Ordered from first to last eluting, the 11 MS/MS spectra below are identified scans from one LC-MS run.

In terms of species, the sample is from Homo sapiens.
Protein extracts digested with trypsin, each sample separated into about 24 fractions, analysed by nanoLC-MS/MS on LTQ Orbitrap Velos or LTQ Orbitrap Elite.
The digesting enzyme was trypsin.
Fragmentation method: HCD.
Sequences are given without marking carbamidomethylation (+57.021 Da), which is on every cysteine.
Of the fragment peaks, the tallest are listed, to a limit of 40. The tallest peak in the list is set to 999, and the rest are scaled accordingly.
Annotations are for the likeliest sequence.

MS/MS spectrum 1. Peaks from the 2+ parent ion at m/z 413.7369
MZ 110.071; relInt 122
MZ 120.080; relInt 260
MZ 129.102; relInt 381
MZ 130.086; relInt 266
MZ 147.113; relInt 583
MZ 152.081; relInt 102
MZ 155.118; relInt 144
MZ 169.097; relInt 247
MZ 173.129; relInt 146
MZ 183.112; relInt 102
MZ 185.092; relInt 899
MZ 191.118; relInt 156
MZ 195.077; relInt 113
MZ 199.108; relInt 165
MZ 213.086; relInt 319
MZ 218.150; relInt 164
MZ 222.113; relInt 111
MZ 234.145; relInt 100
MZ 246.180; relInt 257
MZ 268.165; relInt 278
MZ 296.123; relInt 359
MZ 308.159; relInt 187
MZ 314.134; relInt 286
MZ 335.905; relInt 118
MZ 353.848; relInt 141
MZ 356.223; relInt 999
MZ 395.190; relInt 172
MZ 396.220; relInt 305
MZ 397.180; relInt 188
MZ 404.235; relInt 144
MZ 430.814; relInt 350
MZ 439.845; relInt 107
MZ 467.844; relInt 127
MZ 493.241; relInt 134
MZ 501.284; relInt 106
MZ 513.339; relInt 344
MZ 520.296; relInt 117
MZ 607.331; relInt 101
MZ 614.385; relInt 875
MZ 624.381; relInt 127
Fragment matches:
129.10,y1-H2O
130.09,y1-NH3
147.11,y1
169.10,int PA
185.09,a2
195.08,b2-H2O
199.11,int PT
213.09,b2
246.18,y2
268.17,int VPA
296.12,b3-H2O
314.13,b3
356.22,y7 2+
395.19,b4-H2O
513.34,y5
614.39,y6
Proposed peptide: DPTVPAVK
Match confidence: very strong, 98%
Error: -0.4 ppm
Share of listed intensity explained: 64%

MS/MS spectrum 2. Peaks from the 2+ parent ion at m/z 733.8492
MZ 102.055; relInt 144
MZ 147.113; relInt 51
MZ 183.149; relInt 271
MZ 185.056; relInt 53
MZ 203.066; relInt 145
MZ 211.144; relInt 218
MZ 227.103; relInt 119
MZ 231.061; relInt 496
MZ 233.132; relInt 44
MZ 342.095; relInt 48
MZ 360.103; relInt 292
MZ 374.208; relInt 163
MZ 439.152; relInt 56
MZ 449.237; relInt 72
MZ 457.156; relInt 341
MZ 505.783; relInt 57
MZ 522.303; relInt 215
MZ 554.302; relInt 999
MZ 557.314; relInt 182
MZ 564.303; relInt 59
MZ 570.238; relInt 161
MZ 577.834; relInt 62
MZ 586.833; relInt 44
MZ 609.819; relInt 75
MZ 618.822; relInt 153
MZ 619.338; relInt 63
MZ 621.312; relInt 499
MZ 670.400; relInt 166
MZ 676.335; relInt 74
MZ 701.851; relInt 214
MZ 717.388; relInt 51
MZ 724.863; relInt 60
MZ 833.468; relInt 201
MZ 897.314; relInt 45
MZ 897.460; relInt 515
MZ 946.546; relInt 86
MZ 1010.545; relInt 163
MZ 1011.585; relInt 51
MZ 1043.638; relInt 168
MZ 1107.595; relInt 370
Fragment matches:
102.06,immonium E
147.11,y1
183.15,int PL-CO
203.07,a2
211.14,int PL
227.10,int EP
231.06,b2
342.10,b3-H2O
360.10,b3
374.21,int PLY
449.24,y7 2+
457.16,b4
522.30,y9-CH4SO 2+
554.30,y9 2+
557.31,y5-CH4SO
570.24,b5
609.82,y10-H2O 2+
618.82,y10 2+
621.31,y5
670.40,y6-CH4SO
676.34,y11 2+
701.85,prec-CH4SO 2+
897.46,y7
946.55,y8-CH4SO
1010.55,y8
1107.60,y9
Proposed peptide: DDEPLYIGNRM(ox)K
Match confidence: very strong, 99%
Error: -2.2 ppm
Share of listed intensity explained: 86%

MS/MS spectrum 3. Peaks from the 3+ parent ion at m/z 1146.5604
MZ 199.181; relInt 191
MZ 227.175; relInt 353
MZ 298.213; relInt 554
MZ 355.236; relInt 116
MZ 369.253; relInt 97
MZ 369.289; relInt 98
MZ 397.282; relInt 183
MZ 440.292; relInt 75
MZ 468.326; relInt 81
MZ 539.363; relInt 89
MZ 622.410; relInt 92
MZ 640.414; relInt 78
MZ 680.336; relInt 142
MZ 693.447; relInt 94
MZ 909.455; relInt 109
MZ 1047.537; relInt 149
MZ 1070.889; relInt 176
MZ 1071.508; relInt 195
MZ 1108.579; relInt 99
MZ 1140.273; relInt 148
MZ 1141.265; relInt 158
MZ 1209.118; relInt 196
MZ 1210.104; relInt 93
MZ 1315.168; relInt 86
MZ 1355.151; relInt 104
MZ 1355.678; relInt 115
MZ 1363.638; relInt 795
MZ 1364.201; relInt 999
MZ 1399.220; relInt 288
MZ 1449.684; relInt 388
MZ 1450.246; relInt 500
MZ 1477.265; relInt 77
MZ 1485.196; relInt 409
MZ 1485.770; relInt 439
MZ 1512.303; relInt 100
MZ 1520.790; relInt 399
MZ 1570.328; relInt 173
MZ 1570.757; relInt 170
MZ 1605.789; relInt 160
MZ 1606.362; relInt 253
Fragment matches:
199.18,a2
227.18,b2
298.21,b3
355.24,int LAVA
369.29,a4
397.28,b4
468.33,b5
539.36,b6
640.41,b7
680.34,y12 2+
693.45,b8-H2O
1209.12,b23-NH3 2+
1355.15,y24-NH3 2+
1363.64,y24 2+
1449.68,y26 2+
1485.20,y27 2+
1605.79,y30 2+
Proposed peptide: LLAVAATAPPDAPNREEVFDERAANFENHSGK isolated at M+1
Match confidence: strong, 85%
Share of listed intensity explained: 45%

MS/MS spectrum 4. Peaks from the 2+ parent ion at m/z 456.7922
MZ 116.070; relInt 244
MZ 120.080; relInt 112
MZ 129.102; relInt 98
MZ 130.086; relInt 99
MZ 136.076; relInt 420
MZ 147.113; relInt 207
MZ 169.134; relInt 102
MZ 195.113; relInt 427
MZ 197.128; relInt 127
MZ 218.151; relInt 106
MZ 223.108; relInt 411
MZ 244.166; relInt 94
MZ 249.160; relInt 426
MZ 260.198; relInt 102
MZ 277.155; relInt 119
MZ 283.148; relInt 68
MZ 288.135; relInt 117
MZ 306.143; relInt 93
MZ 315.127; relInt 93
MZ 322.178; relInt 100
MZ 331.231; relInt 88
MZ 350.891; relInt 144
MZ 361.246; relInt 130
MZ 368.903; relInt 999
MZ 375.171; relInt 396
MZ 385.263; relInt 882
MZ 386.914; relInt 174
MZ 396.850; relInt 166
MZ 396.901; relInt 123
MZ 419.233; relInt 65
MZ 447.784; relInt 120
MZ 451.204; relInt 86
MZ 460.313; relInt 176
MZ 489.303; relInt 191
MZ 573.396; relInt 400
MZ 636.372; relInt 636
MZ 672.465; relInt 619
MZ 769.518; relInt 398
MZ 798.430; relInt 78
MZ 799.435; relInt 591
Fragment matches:
116.07,a1
129.10,y1-H2O
130.09,y1-NH3
147.11,y1
223.11,b2-H2O
260.20,y2
322.18,b3-H2O
361.25,y3
385.26,y7 2+
447.78,prec-H2O 2+
460.31,y4
573.40,y5
672.47,y6
769.52,y7
Proposed peptide: (ac)-TPVIVTLK
Match confidence: very strong, 99%
Error: +0.7 ppm
Share of listed intensity explained: 40%
Looks chimeric with: IYFSAIAK (2+, m/z 456.76): y2 218.15, b2 277.16, y3 331.23, y5 489.30, y6 636.37, y7 799.44

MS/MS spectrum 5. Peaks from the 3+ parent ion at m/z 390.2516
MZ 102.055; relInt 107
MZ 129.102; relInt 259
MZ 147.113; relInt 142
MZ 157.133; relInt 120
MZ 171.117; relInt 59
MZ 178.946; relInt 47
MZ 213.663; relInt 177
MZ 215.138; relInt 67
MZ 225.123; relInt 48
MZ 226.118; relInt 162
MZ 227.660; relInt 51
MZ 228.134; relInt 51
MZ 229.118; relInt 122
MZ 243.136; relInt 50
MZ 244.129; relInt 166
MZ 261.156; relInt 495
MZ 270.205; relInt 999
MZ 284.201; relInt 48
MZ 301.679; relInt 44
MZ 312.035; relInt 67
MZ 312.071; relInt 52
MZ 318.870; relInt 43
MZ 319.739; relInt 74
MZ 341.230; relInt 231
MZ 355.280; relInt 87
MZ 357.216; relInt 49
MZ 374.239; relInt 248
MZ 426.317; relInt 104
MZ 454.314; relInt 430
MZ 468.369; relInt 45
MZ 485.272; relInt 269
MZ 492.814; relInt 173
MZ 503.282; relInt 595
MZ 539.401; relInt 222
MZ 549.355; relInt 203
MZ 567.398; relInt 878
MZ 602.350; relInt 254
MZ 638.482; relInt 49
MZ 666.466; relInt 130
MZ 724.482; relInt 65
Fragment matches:
102.06,immonium E
129.10,y1-H2O
147.11,y1
157.13,a2
171.12,b3 2+
215.14,int EL-CO
225.12,int EL-H2O
227.66,b4 2+
228.13,int LN
229.12,int VE
243.14,int EL
244.13,y2-NH3
261.16,y2
284.20,b5 2+
301.68,y5 2+
341.23,b3
357.22,y3-NH3
374.24,y3
426.32,a4
454.31,b4
485.27,y4-H2O
492.81,y8 2+
503.28,y4
539.40,a5
549.36,y9 2+
567.40,b5
602.35,y5
666.47,b6
Proposed peptide: ALRLLVELNK
Match confidence: very strong, 99%
Error: -0.8 ppm
Share of listed intensity explained: 75%

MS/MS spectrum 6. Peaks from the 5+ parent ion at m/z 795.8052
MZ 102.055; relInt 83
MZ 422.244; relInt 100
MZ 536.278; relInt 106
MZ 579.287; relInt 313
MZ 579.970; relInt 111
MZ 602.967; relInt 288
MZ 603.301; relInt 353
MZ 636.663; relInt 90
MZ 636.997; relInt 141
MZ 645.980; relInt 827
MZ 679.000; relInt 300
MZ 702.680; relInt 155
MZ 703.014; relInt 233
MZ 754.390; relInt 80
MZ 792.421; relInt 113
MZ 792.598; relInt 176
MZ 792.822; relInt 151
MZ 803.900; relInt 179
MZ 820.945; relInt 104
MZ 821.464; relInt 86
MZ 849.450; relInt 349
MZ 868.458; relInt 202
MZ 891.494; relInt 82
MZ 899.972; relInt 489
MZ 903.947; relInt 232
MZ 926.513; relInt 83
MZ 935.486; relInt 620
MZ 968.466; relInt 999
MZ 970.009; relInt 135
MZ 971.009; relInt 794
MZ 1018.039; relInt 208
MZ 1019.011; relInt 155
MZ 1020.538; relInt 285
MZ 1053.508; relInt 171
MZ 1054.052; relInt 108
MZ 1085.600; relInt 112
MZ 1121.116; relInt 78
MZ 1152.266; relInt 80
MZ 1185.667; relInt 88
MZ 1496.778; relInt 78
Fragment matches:
102.06,immonium E
422.24,y4
536.28,b14 3+
579.29,b15 3+
602.97,b16 3+
603.30,b16 3+ isotope
645.98,b17 3+
679.00,b18 3+
702.68,b19 3+
703.01,b19 3+ isotope
803.90,b14 2+
820.95,y14 2+
849.45,y15 2+
899.97,y16 2+
903.95,b16 2+
935.49,y17 2+
968.47,b17 2+
971.01,y18 2+
1020.54,y19 2+
1053.51,b19 2+
Proposed peptide: RSGSQAHEQRLQEVEAEVAATGTYQLRESELVFGAK
Match confidence: strong, 90%
Error: +0.4 ppm
Share of listed intensity explained: 75%

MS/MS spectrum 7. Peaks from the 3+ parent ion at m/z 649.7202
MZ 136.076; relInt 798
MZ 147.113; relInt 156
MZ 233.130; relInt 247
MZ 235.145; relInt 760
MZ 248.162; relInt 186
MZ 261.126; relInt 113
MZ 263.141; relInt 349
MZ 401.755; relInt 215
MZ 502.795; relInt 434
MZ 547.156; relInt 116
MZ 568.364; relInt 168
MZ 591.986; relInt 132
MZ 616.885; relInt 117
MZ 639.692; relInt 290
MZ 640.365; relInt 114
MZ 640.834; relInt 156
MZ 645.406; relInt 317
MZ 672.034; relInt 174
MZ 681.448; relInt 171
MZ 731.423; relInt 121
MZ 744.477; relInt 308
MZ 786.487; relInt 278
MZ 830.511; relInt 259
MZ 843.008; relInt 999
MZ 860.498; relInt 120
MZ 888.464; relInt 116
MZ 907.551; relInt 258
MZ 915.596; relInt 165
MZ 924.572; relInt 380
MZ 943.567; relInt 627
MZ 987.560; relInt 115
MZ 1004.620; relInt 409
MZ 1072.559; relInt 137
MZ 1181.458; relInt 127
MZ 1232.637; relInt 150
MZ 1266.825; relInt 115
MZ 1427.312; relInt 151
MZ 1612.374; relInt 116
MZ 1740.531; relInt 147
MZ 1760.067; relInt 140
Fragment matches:
136.08,immonium Y
147.11,y1
233.13,int PY-CO
235.15,a2
248.16,y2
261.13,int PY
263.14,b2
502.80,y9 2+
645.41,y6
731.42,b7
843.01,y16 2+
943.57,b9
987.56,y9-NH3
Proposed peptide: VYLAARGVLPYVGNLITK
Match confidence: strong, 90%
Error: +1.8 ppm
Share of listed intensity explained: 51%

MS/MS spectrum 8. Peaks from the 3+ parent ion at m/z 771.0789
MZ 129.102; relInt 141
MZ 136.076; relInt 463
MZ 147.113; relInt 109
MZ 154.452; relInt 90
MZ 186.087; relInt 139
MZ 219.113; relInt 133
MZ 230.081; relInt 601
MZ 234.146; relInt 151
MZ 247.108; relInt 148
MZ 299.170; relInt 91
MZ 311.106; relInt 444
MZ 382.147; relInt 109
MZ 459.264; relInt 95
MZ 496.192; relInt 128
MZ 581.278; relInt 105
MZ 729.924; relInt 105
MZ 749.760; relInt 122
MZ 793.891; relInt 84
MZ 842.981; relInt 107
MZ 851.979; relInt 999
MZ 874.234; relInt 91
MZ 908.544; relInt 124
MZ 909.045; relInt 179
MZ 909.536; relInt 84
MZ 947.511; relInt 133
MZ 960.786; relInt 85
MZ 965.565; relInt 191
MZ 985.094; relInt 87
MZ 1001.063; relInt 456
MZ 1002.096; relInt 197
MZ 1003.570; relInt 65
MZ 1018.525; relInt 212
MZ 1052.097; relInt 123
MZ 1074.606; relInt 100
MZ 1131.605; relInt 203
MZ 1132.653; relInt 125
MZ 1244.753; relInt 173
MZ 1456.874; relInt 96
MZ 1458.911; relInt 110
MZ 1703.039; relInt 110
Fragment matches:
129.10,y1-H2O
136.08,immonium Y
147.11,y1
186.09,int AN
234.15,y2
247.11,b2-CH4SO
299.17,int ANL
311.11,b2
382.15,b3
459.26,int LPFT
496.19,b4
729.92,y13 2+
842.98,y15-H2O 2+
851.98,y15 2+
1001.06,y18 2+
1018.53,y9
1131.61,y10
Proposed peptide: YM(ox)ANLPFTLILANQRDSISK
Match confidence: strong, 90%
Error: +4.6 ppm
Share of listed intensity explained: 56%

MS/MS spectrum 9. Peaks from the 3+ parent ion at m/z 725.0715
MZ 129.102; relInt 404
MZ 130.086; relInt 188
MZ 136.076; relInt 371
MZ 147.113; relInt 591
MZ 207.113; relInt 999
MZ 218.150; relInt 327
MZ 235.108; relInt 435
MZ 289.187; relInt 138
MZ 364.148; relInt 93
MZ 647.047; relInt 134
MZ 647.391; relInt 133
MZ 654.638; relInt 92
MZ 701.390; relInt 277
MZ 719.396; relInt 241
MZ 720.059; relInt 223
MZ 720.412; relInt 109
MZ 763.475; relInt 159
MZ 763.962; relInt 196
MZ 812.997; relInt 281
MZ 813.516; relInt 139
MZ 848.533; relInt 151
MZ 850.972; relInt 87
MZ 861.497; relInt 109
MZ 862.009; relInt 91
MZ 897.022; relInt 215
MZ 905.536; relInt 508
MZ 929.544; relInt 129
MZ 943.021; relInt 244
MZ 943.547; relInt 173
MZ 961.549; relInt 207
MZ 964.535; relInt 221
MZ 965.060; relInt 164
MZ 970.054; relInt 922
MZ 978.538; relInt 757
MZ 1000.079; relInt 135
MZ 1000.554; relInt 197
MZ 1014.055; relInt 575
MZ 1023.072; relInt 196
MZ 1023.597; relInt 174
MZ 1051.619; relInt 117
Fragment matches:
129.10,y1-H2O
130.09,y1-NH3
136.08,immonium Y
147.11,y1
207.11,a2
218.15,y2
235.11,b2
289.19,y3
364.15,b3
701.39,y19 3+
719.40,prec-NH3 3+
813.00,y15 2+
897.02,y17-NH3 2+
905.54,y17 2+
943.02,b17 2+
961.55,y18-NH3 2+
970.05,y18 2+
978.54,b18 2+
1014.06,b19 2+
Proposed peptide: AYENAVGILSRRLQEALAAK
Match confidence: strong, 90%
Error: -4.1 ppm
Share of listed intensity explained: 71%

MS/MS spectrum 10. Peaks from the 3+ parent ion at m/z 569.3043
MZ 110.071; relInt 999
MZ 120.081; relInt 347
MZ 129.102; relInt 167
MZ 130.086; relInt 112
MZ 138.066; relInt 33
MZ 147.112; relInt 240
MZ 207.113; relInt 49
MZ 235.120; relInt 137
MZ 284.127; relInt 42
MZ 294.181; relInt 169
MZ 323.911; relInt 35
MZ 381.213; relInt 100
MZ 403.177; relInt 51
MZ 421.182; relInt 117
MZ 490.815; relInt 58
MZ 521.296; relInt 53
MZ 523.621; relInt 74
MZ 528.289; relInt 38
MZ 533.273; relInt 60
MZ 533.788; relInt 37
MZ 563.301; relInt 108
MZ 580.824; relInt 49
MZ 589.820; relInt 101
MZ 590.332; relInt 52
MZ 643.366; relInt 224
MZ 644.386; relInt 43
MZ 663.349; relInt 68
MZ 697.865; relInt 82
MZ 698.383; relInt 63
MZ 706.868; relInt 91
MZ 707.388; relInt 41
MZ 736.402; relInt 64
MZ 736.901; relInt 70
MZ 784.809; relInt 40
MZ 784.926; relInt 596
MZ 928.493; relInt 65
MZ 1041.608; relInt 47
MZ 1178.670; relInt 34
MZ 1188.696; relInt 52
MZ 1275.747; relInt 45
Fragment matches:
110.07,immonium H
120.08,immonium F
129.10,y1-H2O
130.09,y1-NH3
147.11,y1
235.12,b2
294.18,y2
381.21,y3
421.18,b4
523.62,y13 3+
533.27,b9 2+
563.30,prec-H2O 3+
589.82,b10 2+
643.37,y10 2+
663.35,b11 2+
697.87,b12-H2O 2+
706.87,b12 2+
736.40,y12 2+
736.90,y12 2+ isotope
784.93,y13 2+
Proposed peptide: HPADFRDIILFSFK
Match confidence: very strong, 99%
Error: -4.5 ppm
Share of listed intensity explained: 81%

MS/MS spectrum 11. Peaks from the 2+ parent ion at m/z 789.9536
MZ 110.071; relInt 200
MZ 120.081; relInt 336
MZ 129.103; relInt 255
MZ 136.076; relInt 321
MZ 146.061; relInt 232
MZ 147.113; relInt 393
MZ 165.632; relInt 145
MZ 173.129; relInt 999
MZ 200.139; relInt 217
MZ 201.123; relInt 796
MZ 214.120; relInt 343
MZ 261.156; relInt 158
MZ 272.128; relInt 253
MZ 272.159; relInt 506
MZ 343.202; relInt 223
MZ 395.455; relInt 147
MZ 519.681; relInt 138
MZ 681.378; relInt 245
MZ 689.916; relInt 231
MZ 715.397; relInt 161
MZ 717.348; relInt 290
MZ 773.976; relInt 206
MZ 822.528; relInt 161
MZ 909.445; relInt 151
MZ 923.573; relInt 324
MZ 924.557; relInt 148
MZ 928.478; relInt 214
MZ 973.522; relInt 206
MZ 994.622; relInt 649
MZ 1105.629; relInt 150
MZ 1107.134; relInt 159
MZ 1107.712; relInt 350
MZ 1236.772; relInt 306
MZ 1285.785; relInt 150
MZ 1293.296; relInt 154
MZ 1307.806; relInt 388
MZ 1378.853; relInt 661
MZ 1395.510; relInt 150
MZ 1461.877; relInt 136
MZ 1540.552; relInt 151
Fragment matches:
120.08,immonium F
129.10,y1-H2O
147.11,y1
173.13,a2
201.12,b2
261.16,y2
272.16,b3
343.20,b4
681.38,y12-NH3 2+
Proposed peptide: TVAAELAIFRVFNK
Match confidence: strong, 90%
Error: -0.2 ppm
Share of listed intensity explained: 34%